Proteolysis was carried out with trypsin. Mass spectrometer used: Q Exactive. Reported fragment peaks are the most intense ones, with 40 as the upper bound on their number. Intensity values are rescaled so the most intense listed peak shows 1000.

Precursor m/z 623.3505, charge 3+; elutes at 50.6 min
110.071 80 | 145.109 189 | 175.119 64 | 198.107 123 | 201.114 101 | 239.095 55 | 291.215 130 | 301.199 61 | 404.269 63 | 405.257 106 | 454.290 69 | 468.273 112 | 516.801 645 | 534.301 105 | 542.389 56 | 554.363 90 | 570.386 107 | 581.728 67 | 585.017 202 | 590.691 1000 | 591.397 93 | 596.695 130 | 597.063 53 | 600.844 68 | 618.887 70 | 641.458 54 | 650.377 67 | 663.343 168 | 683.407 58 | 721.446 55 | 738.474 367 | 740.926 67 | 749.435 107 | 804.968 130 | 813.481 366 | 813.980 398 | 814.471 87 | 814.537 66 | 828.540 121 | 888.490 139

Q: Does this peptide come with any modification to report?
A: Yes, the peptide is modified: an iTRAQ 4-plex tag on the N-terminus, phosphorylation on S6, an iTRAQ 4-plex tag on K8 and an iTRAQ 4-plex tag on K12.

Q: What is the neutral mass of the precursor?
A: The m/z less the proton mass (1.00728), all multiplied by 3, is 1867.030 Da.

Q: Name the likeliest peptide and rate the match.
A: {"(itraq4)-RAVVVS(ph)PK(itraq4)EENK(itraq4)": 0.99}

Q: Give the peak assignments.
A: 590.691 p-H3PO4+++ | 516.801 y6++ | 738.474 b6-H3PO4+ | 145.109 tag ion | 663.343 y4+ | 291.215 y1+ | 468.273 y5++ | 570.386 b4+ | 405.257 y2+ | 534.301 y3+ | 554.363 b8-H3PO4++ | 618.887 b9-H3PO4++ | 454.290 b3-NH3+ | 600.844 y8-H3PO4++ | 650.377 y9-H3PO4++ | 683.407 b10-H3PO4++ | 542.389 a4+